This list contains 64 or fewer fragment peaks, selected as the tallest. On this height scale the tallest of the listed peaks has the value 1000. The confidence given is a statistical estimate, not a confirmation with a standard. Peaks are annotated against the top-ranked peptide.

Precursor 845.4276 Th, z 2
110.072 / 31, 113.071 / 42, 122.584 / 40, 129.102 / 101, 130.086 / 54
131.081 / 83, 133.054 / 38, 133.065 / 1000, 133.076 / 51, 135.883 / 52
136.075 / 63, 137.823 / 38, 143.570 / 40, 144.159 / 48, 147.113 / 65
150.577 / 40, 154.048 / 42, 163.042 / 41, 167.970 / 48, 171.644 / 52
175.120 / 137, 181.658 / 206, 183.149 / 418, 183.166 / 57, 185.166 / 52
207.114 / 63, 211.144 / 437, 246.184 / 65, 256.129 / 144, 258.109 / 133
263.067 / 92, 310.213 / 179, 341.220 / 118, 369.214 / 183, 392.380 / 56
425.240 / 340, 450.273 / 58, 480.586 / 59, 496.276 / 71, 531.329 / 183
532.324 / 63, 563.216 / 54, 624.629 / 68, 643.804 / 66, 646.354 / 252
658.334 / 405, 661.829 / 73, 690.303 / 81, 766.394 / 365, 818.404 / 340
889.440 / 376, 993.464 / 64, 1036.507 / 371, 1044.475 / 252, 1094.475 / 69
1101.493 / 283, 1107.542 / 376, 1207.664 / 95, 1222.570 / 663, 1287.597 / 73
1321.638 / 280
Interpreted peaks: y11+ (1222.57); y8+ (889.44); y10+ (1107.54); y9+ (1036.51); y14++ (766.39); y7+ (818.40); internal-PLVD (425.24); y12+ (1321.64); y5+ (646.35); y4+ (531.33); b4+ (369.21); internal-PLV (310.21); b3+ (256.13); a4+ (341.22); y1-H2O+ (129.10); a2+ (131.08); internal-PLVDA (496.28); y2+ (246.18); y1+ (147.11); b5-H2O+ (450.27); y1-NH3+ (130.09)
Hits:
- SAPLVDAFAGDDREVK (0.99)
Modifications: none | Elemental formula: C73H116N20O26 | Error: +2.2 ppm | Intensity explained: 48% | Bonds covered: 12 of 15 | Stretches of unproven order: S1-A2, G10-D11, R13-E14
Probably co-isolated: AADM(+15.99)WGPSSDPAWER/2 at m/z 846.36, with y1+ (175.12); b3+ (258.11); y5+ (658.33); y9+ (1044.48); y10+ (1101.49)

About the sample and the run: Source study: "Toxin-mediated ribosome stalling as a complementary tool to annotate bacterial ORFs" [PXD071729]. Biological source: Mycobacterium tuberculosis H37Rv. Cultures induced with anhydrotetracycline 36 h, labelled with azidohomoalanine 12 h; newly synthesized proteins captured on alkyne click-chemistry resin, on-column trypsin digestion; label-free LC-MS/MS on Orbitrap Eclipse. Protease for the digest: trypsin. Measurements were performed with Orbitrap Eclipse as the instrument.